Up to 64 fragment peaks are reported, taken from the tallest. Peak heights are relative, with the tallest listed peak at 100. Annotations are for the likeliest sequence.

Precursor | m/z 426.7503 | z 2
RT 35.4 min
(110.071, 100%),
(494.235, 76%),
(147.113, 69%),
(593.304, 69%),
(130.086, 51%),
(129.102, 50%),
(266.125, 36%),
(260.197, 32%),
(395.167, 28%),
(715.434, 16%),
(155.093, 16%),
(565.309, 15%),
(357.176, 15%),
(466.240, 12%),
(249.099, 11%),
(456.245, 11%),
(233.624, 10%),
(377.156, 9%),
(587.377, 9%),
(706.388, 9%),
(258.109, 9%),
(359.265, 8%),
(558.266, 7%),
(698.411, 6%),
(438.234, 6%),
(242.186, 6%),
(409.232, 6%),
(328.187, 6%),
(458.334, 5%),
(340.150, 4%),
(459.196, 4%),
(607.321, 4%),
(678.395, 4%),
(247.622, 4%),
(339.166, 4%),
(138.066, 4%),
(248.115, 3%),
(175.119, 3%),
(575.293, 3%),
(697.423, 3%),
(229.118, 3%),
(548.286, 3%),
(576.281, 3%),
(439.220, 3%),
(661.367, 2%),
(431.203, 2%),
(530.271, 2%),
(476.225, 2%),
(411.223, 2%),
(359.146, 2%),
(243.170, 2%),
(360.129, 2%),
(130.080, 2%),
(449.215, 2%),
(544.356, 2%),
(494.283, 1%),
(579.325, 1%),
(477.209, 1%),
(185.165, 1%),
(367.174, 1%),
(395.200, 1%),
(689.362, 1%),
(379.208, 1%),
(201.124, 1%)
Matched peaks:
- 147.113: y1 +K
- 260.197: y2 +L
- 359.265: y3 +V
- 458.334: y4 +V
- 587.377: y5 +E
- 715.434: y6 +Q
- 266.125: b2 +HQ
- 395.167: b3 +E
- 494.235: b4 +V
- 247.622: b4 2+
- 593.304: b5 +V
- 706.388: b6 +L
- 129.102: y1-H2O
- 130.086: y1-NH3
- 242.186: y2-H2O
- 243.170: y2-NH3
- 697.423: y6-H2O
- 698.411: y6-NH3
- 248.115: b2-H2O
- 249.099: b2-NH3
- 377.156: b3-H2O
- 476.225: b4-H2O
- 477.209: b4-NH3
- 575.293: b5-H2O
- 576.281: b5-NH3
- 689.362: b6-NH3
- 367.174: a3
- 466.240: a4
- 565.309: a5
- 678.395: a6
- 201.124: EV-CO internal
- 229.118: EV internal
- 258.109: QE internal
- 328.187: EVV internal
- 339.166: QEV-H2O internal
- 357.176: QEV internal
- 456.245: QEVV internal
- 110.071: imm(H)
Leading candidate: HQEVVLK
Conf.: 99%
Other contenders: -
Elemental formula: C38H65N11O11; Share of listed intensity explained: 88%; Backbone bonds with an ion: 6 of 6; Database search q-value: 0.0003; Precursor neutral mass: 851.486 Da; Residues whose order the peaks leave open: none

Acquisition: The proteins underwent trypsin digestion. The fragmentation method was HCD, and the measurements were made on Orbitrap Exploris 480.